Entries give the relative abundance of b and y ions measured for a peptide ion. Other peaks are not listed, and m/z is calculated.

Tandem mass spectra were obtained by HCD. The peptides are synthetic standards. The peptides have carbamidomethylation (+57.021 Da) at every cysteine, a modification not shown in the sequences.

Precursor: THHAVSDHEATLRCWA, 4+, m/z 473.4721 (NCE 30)
188.5900 11 b3²⁺
224.1086 5 b4²⁺
239.1139 100 b2
273.6428 10 b5²⁺
276.1343 7 y2
295.8036 24 b8³⁺
338.8178 46 b9³⁺
362.4968 32 b10³⁺
374.6723 7 b7²⁺
376.1728 39 b3
443.2017 55 b8²⁺
447.2099 38 b4
507.7230 33 b9²⁺
539.2513 39 b14³⁺
543.2416 19 b10²⁺
546.2783 7 b5
572.2719 16 y9²⁺
592.2661 51 y4
593.7654 8 b11²⁺
597.2778 12 y15³⁺
601.2778 9 b15³⁺
673.3013 22 y11²⁺
705.3501 27 y5
722.8355 8 y12²⁺
748.3373 25 b7
806.3978 46 y6
808.3734 8 b14²⁺
877.4349 36 y7
1006.4775 8 y8

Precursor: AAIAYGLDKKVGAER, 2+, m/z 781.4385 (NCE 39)
143.0815 18 b2
175.1190 40 y1
256.1656 100 b3
304.1616 5 y2
327.2027 23 b4
375.1987 6 y3
394.2429 6 y7²⁺
432.2201 38 y4
451.7563 4 y8²⁺
508.2984 3 y9²⁺
531.2885 40 y5
536.8091 12 y10²⁺
547.2875 2 b6
618.3408 15 y11²⁺
653.8593 11 y12²⁺
659.3835 39 y6
710.4014 3 y13²⁺
787.4785 80 y7
902.5054 31 y8
903.4935 7 b9
1015.5895 12 y9
1072.6110 54 y10
1235.6743 35 y11
1306.7114 28 y12
1419.7954 3 y13

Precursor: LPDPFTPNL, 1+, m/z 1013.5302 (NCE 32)
211.1441 12 b2
246.1448 11 y2
326.1711 51 b3
343.1976 100 y3
423.2238 10 b4
444.2453 38 y4
570.2922 27 b5
671.3399 73 b6
688.3665 44 y6
768.3926 3 b7
803.3934 3 y7
882.4356 11 b8
900.4462 16 y8

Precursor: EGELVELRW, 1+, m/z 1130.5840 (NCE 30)
205.0972 2 y1
316.1139 16 b3
361.1983 6 y2
429.1980 13 b4
474.2823 54 y3
528.2664 11 b5
603.3250 3 y4
657.3090 10 b6
702.3933 3 y5
770.3931 4 b7
815.4774 27 y6
926.4942 32 b8
944.5200 100 y7
1001.5414 24 y8

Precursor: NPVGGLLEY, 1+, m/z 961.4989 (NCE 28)
212.1030 23 b2
311.1237 7 y2
311.1714 65 b3
368.1928 19 b4
424.2078 6 y3
425.2143 31 b5
538.2984 100 b6
594.3134 2 y5
651.3824 66 b7
750.4033 6 y7
780.4250 56 b8
847.4560 35 y8